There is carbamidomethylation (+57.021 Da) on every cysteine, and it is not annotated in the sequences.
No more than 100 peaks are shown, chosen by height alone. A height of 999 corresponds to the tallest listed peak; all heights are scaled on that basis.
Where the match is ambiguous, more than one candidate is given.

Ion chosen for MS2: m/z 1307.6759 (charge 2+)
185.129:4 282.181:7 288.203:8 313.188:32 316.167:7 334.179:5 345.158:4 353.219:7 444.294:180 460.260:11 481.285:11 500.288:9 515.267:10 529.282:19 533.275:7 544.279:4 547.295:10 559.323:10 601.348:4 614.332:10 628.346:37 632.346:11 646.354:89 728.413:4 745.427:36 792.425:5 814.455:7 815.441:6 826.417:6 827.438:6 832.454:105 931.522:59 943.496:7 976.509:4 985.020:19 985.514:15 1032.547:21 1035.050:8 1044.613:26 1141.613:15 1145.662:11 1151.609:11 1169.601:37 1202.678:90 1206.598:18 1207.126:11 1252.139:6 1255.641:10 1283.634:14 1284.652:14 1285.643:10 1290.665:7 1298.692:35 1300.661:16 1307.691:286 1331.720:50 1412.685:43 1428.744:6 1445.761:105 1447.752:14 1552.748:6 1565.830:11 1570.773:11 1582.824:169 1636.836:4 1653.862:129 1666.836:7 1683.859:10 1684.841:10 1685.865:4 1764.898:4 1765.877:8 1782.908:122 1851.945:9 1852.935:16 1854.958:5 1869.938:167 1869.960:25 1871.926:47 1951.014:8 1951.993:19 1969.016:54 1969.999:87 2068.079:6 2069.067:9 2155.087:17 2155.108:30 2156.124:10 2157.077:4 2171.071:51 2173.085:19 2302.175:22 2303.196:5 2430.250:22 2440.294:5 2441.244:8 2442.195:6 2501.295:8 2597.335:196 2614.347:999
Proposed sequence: IAQFSVVSEAHNEGTIVSVSDGVIR, very high, 99%
Mods: none
Formula: C113H184N32O39
Monoisotopic mass: 2613.3398 Da
Explained intensity: 77%
Bonds covered: 22 of 24
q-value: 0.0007
Neutral mass: 2613.337 Da
Order not fixed by the main ion series: G22-V23, I24-R25
Identified fragments: prec+ = 2614.347, y4+ = 444.294, y15+ = 1582.824, b18+ = 1869.938, y16+ = 1653.862, b17+ = 1782.908, b8+ = 832.454, y14+ = 1445.761, y12+ = 1202.678, b6+ = 646.354, y9+ = 931.522, b19+ = 1969.016, b21+ = 2171.071, y13+ = 1331.720, b13+ = 1412.685, b11+ = 1169.601, b6-H2O+ = 628.346, b7+ = 745.427, prec-H2O++ = 1298.692, b3+ = 313.188, y21+ = 2155.108, y10+ = 1044.613, y22+ = 2302.175, y23+ = 2430.250, b10+ = 1032.547, b5-H2O+ = 529.282, b19-NH3+ = 1951.993, b19++ = 985.020, y23-H2O++ = 1206.598, b18-NH3+ = 1852.935, b19++ iso1 = 985.514, b12+ = 1283.634, b15+ = 1570.773, y23-NH3++ = 1207.126, y11+ = 1145.662, y22++ = 1151.609, b4+ = 460.260, y21+ iso1 = 2156.124, y5+ = 559.323, a12+ = 1255.641, b5+ = 547.295, b16+ = 1683.859, y20+ iso1 = 2069.067, b18-H2O+ = 1851.945, b19-H2O+ = 1951.014, y24+ = 2501.295, y2+ = 288.203, b17-NH3+ = 1765.877, b9-H2O+ = 943.496, b16-NH3+ = 1666.836, int FSV-H2O = 316.167, b8-H2O+ = 814.455, b15-H2O+ = 1552.748, y14-NH3+ = 1428.744, y20+ = 2068.079, y16++ = 827.438, b8-NH3+ = 815.441, y22+ iso1 = 2303.196, int FSV = 334.179, b19-NH3++ = 976.509, b2+ = 185.129, b17-H2O+ = 1764.898, y16-NH3+ = 1636.836

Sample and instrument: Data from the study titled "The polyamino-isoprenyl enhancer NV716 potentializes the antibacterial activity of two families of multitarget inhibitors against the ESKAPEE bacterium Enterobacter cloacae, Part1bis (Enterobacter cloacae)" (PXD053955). The sample comes from Enterobacter cloacae. Recorded for this sample: strain: ATCC 23355; material: cell lysate; extract: streptavidin enrichment of click-labelled proteins. Digestion: trypsin. Mass spectrometer: Q Exactive Plus. Peaks come from MaxQuant's processed lists, in which most multiply charged fragments are given as 1+.